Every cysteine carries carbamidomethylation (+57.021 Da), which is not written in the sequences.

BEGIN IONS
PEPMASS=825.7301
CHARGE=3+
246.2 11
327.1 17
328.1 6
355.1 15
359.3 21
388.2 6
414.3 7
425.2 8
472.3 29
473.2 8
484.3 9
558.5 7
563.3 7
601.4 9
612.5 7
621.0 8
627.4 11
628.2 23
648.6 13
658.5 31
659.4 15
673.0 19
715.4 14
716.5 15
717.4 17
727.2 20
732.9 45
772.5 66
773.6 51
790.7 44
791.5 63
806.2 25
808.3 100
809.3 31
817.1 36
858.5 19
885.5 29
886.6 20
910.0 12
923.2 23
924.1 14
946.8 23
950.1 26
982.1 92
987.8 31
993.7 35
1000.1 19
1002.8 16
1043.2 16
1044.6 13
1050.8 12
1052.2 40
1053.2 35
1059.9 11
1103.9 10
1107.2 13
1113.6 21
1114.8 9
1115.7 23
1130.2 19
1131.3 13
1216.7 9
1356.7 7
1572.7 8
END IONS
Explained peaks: no ion series assigned
Putative peptide: none found

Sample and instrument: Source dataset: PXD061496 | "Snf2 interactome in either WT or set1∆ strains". Sample species: Saccharomyces cerevisiae. Conditions of this sample: material: Snf2-GFP affinity purification; extract: GFP nanobody pull-down, in-gel trypsin digest. Protein cleavage by trypsin. The mass spectrometer used for acquisition was Orbitrap Fusion. Low-resolution MS/MS; allow 0.5 m/z on fragment masses.